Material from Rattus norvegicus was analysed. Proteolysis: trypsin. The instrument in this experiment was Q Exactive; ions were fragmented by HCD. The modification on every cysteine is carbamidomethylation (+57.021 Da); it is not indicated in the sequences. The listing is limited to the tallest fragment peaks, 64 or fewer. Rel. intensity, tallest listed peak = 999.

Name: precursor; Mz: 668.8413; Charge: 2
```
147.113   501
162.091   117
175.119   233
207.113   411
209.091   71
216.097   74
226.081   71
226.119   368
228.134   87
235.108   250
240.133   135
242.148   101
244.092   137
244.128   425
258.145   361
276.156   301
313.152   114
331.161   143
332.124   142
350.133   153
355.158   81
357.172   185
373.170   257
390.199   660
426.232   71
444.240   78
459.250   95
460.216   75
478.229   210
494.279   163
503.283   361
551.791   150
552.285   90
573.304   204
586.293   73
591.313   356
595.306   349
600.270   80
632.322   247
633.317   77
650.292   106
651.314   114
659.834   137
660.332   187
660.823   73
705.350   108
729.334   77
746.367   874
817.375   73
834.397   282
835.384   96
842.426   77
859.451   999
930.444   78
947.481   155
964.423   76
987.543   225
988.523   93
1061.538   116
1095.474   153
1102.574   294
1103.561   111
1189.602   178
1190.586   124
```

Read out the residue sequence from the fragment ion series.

In neutral form, the 2+ precursor at m/z 668.8413 has a mass of 1335.668 Da.

y series (read from the C-terminus; start 19.018, water plus a proton):
y1 147.113: +128.095 = K
y2 276.156: +129.043 = E
y3 390.199: +114.043 = N
y4 503.283: +113.084 = L/I
y5 632.322: +129.039 = E
y6 746.367: +114.045 = N
y7 859.451: +113.084 = L/I
y8 987.543: +128.092 = K
y9 1102.574: +115.031 = D
y10 1189.602: +87.028 = S
The gap from the last y ion to the whole peptide (MH+) is 147.07, which corresponds to F

The b ladder begins at 1.007 (a proton) and is read from the N-terminus:
b2 235.108: +234.101 = a gap, perhaps A + Y, or F + S, or H + P
b3 350.133: +115.025 = D
b4 478.229: +128.096 = K
b5 591.313: +113.084 = L/I
b6 705.350: +114.037 = N
b7 834.397: +129.047 = E
b8 947.481: +113.084 = L/I
From the final b ion to the whole peptide (MH+ minus water): 371.18 = an unresolved gap

Result: FSDKLNEINEK, 1335.667 Da (calculated). Caveat: nothing in these steps tells L from I.

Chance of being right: 99%
Explained peaks: 859.45 y7; 746.37 y6; 390.20 y3; 147.11 y1; 244.13 int. DK; 207.11 a2; 503.28 y4; 258.15 y2-18; 591.31 b5; 595.31 y10^2; 276.16 y2; 1102.57 y9; 834.40 b7; 373.17 y3-17; 235.11 b2; 632.32 y5; 987.54 y8; 478.23 b4; 573.30 b5-18; 660.33 precursor-17^2; 1189.60 y10; 494.28 y8^2; 947.48 b8; 350.13 b3; 551.79 y9^2; 331.16 int. SDK; 332.12 b3-18; 244.09 int. NE; 659.83 precursor-18^2; 313.15 int. SDK-18; 705.35 b6; 228.13 int. LN; 842.43 y7-17; 729.33 y6-17; 460.22 b4-18; 216.10 int. NE-28; 817.38 b7-17; 226.08 int. NE-18